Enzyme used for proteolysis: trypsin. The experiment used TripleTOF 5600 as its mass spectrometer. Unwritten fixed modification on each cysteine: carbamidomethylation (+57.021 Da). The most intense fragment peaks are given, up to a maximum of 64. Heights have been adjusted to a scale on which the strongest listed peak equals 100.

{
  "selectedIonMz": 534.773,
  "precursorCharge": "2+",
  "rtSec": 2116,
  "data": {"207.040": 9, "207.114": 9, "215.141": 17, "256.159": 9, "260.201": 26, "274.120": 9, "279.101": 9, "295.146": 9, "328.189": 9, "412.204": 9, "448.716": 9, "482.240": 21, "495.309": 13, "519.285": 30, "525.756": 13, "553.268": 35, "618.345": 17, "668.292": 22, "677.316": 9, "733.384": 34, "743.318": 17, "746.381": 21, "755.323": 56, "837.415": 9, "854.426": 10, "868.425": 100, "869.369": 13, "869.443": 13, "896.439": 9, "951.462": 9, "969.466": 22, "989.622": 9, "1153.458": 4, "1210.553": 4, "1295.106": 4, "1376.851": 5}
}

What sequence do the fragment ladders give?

With m/z 534.773 and charge 2+, the precursor has a neutral mass of 1067.531 Da.

y series, read from the C-terminus, starting from water plus a proton (19.018):
y? 482.240: +463.222 = a gap, not read here
y? 553.268: +71.028 = A
y? 668.292: +115.024 = D
y? 755.323: +87.031 = S
y? 868.425: +113.102 = L/I
y? 969.466: +101.041 = T
Remaining mass between the last y ion and MH+: 99.07 = V

From these steps alone: VTLSDA<463.222>. Read L as L or I.

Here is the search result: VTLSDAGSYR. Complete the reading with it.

463.222 Da is GSYR, whose residues add up to 463.218.
The peptide's calculated mass is 1067.525 Da.

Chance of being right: 0.99
Marked peaks: 482.240 (y4), 525.756 (p-H2O++), 553.268 (y5), 668.292 (y6), 755.323 (y7), 868.425 (y8), 951.462 (y9-H2O), 969.466 (y9)